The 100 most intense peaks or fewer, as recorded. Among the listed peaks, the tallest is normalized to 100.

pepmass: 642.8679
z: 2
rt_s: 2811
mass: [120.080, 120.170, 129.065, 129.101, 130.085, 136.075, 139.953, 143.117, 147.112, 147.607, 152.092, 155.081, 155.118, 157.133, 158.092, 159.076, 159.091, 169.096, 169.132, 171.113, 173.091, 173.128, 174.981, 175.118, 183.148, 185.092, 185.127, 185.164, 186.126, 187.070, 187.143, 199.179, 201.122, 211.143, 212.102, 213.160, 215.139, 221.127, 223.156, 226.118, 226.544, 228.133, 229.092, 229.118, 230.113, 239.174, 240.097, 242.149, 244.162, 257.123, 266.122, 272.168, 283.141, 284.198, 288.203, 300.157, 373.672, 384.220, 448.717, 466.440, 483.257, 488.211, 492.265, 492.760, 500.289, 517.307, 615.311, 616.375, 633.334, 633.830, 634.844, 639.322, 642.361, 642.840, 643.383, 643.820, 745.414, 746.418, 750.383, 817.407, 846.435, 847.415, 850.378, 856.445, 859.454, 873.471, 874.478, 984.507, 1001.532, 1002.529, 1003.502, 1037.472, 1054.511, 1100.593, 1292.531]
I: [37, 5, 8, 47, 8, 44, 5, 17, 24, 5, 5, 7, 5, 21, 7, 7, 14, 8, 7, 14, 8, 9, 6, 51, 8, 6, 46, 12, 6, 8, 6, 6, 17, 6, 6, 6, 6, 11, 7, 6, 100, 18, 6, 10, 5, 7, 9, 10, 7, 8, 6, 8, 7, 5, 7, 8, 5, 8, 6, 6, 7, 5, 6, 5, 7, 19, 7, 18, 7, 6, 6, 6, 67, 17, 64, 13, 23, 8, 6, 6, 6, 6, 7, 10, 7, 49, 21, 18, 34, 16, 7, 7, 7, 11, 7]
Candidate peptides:
1. LAVQQEVTQLR: almost certain
Modifications: none
Formula: C55H97N17O18
Theoretical neutral mass: 1283.7197 Da
Explained intensity: 30%
Bond coverage: 8 of 10
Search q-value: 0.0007
Neutral mass: 1283.721 Da
Interpreted peaks:
157.13  a2
158.09  y1-NH3
175.12  y1
185.13  b2
284.20  b3
288.20  y2
492.27  y8-H2O++
492.76  y8-NH3++
500.29  y4-NH3
517.31  y4
616.38  y5
745.41  y6
746.42  y6 M+1
856.45  y7-NH3
873.47  y7
874.48  y7 M+1
984.51  y8-NH3
1001.53  y8
1002.53  y8 M+1
1100.59  y9

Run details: Sample conditions: material: tomb wall material. Proteolysis was carried out with trypsin. Mass spectrometer used: Orbitrap Exploris 480.